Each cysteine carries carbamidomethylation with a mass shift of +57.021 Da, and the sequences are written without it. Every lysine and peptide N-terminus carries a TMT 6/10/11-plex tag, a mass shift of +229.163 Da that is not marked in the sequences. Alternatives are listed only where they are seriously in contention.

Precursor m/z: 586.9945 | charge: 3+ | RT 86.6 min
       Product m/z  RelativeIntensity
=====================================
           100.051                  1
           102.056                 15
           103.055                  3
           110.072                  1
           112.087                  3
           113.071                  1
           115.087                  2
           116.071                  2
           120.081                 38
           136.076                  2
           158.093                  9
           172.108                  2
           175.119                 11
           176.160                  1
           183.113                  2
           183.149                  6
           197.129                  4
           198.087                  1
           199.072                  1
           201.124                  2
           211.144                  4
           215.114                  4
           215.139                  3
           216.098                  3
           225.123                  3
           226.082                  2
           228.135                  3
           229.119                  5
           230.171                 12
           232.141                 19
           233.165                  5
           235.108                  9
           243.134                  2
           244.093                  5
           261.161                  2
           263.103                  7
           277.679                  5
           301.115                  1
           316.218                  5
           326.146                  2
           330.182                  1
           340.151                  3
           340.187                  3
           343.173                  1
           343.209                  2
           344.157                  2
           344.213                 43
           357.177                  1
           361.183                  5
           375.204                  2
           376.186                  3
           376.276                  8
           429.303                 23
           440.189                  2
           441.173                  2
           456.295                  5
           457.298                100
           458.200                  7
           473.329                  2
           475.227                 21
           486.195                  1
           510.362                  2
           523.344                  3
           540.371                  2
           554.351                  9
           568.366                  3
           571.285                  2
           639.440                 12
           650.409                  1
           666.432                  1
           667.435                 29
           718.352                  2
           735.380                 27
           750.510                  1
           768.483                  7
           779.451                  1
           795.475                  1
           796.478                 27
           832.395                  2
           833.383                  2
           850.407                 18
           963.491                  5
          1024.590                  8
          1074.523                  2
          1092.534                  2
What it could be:
1. NLPLELDFLNEGR, very high, 99%
PTMs: only the fixed ones; Chemical formula: C76[13C]4H128N19[15N]O24; Monoisotopic mass: 1757.9515 Da; Share of listed intensity explained: 88%; Cleavages seen: 11 of 12; From protein: AarF domain-containing protein kinase 1 (Adck1, Q9D0L4); Protein's organism: Mus musculus; Precursor neutral mass: 1757.962 Da; Residues whose order the peaks leave open: F8-L9
Identified fragments: 102.056 -> imm(E); 112.087 -> imm(R-17); 120.081 -> imm(F); 158.093 -> y1-17; 175.119 -> y1; 183.149 -> LP-28 internal; 201.124 -> LD-28 internal; 211.144 -> LP internal; 215.114 -> y2-17; 215.139 -> LE-28 internal; 216.098 -> NE-28 internal; 225.123 -> LE-18 internal; 226.082 -> NE-18 internal; 228.135 -> LN internal; 229.119 -> LD internal; 230.171 -> intact tag; 232.141 -> y2; 233.165 -> FL-28 internal; 235.108 -> DF-28 internal; 243.134 -> LE internal; 244.093 -> NE internal; 261.161 -> FL internal; 263.103 -> DF internal; 301.115 -> NEG internal; 316.218 -> a1; 340.187 -> PLE internal; 343.173 -> y3-18; 344.157 -> y3-17; 344.213 -> b1; 357.177 -> LNE internal; 361.183 -> y3; 375.204 -> FLN internal; 376.186 -> LDF internal; 429.303 -> a2; 457.298 -> b2; 458.200 -> y4-17; 475.227 -> y4; 554.351 -> b3; 571.285 -> y5-17; 639.440 -> a4; 650.409 -> b4-17; 667.435 -> b4; 718.352 -> y6-17; 735.380 -> y6; 768.483 -> a5; 779.451 -> b5-17; 796.478 -> b5; 832.395 -> y7-18; 833.383 -> y7-17; 850.407 -> y7; 963.491 -> y8; 1024.590 -> b7; 1074.523 -> y9-18; 1092.534 -> y9

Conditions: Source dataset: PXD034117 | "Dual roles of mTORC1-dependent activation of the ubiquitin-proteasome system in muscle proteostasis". The sample is from Mus musculus. Sample conditions: material: skeletal muscle. Digestion protease: trypsin. The measurements were made on Q Exactive HF.